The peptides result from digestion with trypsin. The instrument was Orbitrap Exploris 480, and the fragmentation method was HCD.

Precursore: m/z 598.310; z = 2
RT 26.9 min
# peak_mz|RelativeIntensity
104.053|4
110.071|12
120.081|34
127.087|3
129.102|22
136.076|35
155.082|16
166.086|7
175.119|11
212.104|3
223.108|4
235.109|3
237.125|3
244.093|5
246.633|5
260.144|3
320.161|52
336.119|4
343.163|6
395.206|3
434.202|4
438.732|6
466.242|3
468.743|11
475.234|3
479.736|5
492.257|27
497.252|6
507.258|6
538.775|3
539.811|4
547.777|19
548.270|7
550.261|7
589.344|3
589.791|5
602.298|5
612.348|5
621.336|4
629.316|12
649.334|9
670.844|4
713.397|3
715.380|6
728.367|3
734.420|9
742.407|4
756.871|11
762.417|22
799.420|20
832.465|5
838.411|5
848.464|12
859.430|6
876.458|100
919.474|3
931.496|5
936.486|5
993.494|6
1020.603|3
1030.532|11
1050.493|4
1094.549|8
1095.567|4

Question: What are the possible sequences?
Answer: YTERVINPGF
Chance of being right: 99%

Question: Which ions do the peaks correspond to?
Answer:
120.081: Imm-F
127.087: PG-CO internal
136.076: Imm-Y
155.082: PG internal
166.086: y1
212.104: NP internal
223.108: y2
237.125: a2
320.161: y3
434.202: y4
438.732: b7 2+
507.258: b9-NH3 2+
550.261: b4
589.791: precursor-NH3 2+
621.336: a5
649.334: b5
734.420: a6
762.417: b6
848.464: a7
859.430: b7-NH3
876.458: b7
931.496: y8
1030.532: b9
Further peaks fit a co-eluting peptide: MKNEVLYGDFVTGHGIHPGYR (4+), giving y1 175.119, b2 260.144, y3 395.206, y4 492.257, b5 602.298, y5 629.316, b6 715.380, y7 799.420, y8 936.486, b9 1050.493, y10 1094.549